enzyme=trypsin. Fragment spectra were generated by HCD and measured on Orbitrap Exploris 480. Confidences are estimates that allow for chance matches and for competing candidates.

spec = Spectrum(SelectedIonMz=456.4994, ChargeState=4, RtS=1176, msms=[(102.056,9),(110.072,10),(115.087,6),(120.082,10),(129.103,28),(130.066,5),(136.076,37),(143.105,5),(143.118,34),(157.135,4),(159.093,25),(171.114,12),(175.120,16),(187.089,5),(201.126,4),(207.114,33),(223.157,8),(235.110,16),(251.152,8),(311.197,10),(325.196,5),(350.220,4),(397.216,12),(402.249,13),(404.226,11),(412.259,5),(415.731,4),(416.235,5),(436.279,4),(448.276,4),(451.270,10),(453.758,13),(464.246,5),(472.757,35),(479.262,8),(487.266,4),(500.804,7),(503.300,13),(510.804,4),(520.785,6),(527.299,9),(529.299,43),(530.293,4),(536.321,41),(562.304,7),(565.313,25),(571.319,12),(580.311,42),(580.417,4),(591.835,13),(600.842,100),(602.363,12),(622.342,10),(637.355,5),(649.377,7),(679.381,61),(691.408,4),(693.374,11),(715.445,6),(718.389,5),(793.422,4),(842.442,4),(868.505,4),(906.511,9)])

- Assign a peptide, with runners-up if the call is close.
  HIVETWLNNARKGER 99%

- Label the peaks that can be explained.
  102.056 (imm(E)), 110.072 (imm(H)), 159.093 (imm(W)), 175.120 (y1), 223.157 (a2), 251.152 (b2), 350.220 (b3), 415.731 (y7++), 451.270 (a4), 464.246 (y8-NH3++), 472.757 (y8++), 479.262 (b4), 520.785 (y9-NH3++), 529.299 (y9++), 562.304 (b5-H2O), 580.311 (b5), 622.342 (y10++)

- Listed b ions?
  b2, b3, b4 and b5.